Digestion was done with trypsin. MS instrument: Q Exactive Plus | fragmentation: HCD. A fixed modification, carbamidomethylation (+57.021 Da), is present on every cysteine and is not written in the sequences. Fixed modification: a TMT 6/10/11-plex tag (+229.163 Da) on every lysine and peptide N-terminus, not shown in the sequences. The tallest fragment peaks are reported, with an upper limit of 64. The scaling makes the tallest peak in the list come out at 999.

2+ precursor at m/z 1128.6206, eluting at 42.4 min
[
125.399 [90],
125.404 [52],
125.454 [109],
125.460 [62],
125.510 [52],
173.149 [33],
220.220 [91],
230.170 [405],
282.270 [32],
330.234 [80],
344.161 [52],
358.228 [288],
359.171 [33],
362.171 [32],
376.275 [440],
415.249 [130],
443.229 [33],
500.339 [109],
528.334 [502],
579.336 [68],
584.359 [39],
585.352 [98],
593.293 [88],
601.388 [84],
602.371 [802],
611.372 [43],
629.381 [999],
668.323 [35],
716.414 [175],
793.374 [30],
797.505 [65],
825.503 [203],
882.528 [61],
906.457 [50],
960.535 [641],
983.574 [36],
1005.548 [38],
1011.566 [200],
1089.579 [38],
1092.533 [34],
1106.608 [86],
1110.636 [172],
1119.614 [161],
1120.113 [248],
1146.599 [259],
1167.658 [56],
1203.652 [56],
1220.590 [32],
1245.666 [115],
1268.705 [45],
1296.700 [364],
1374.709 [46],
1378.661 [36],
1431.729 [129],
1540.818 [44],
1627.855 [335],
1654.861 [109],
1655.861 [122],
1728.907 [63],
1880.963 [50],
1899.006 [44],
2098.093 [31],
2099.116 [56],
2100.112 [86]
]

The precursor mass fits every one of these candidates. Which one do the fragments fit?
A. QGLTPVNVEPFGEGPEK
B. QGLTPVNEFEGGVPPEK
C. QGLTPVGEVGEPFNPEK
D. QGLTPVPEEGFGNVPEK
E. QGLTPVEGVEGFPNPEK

QGLTPVGEVGEPFNPEK, choice C. Looking at matched b and y ions, we get 15 for A, 13 for B, 25 for C, 13 for D and 21 for E.

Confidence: almost certain
Peak identities:
230.170 whole tag
330.234 a1
358.228 b1
359.171 int(PFN)
376.275 y1
415.249 b2
500.339 a3
528.334 b3
584.359 y3-H2O
601.388 a4
602.371 y3
611.372 b4-H2O
629.381 b4
716.414 y4
797.505 a6
825.503 b6
882.528 b7
960.535 y6
983.574 a8
1011.566 b8
1089.579 y7
1110.636 b9
1119.614 prec-H2O++
1120.113 prec-NH3++
1146.599 y8
1167.658 b10
1245.666 y9
1268.705 a11
1296.700 b11
1374.709 y10
1431.729 y11
1540.818 b13
1627.855 y13
1654.861 b14
1655.861 b14 iso1
1728.907 y14
1880.963 b16
1899.006 y16